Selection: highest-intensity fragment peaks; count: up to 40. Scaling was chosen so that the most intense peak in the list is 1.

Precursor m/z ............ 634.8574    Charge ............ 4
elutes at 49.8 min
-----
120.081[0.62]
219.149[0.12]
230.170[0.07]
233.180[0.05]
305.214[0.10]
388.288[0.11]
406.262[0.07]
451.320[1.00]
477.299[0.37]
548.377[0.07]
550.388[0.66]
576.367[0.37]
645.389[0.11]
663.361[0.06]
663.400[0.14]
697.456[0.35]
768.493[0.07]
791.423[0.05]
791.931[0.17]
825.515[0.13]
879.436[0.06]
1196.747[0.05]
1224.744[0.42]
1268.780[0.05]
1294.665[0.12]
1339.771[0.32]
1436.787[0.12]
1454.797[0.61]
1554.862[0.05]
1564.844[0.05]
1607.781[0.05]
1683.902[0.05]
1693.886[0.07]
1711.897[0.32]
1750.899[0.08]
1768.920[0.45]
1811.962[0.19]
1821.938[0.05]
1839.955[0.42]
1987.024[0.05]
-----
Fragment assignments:
y1	451.320
y2	550.388
immonium F	120.081
b8	1454.797
b11	1768.920
b12	1839.955
b6	1224.744
b3	576.367
b2	477.299
y3	697.456
b10	1711.897
b7	1339.771
a12	1811.962
b9^2	791.931
b4	663.400
y5	825.515
b8-H2O	1436.787
y9-H2O	1294.665
b4-H2O	645.389
intact tag	305.214
b11-H2O	1750.899
a3	548.377
b10-H2O	1693.886
b1	406.262
y4	768.493
K[+304.2071]DD internal	663.361
b13	1987.024
b12-H2O	1821.938
b9-H2O	1564.844
a6	1196.747
a10	1683.902
K[+304.2071]DDQ internal	791.423
Match: [+304.2071]-TAVSEK[+304.2071]DDQEGAFVK[+304.2071]
How sure: confident, 99%
Modifications: a TMTpro tag on the N-terminus, a TMTpro tag on K6 and a TMTpro tag on K15
Elemental formula: C93[13C]21H185N21[15N]6O36
Theoretical neutral mass: 2535.4002 Da
Error: +0.1 ppm
Protein: Bleomycin hydrolase (Blmh, P70645)
Species: Rattus norvegicus
Precursor neutral mass: 2535.400 Da
Specificity: one end was not made by the enzyme

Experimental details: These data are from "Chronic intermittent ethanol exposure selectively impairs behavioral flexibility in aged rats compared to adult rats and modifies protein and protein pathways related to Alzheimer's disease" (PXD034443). The biological material was derived from Rattus norvegicus. Sample details: material: hippocampus; time: aged (70 weeks old at start); tmt mix: ethanol gavage and water gavage rats; fraction: 23. The protein sample was treated with trypsin for digestion. Instrument for these spectra: Q Exactive HF.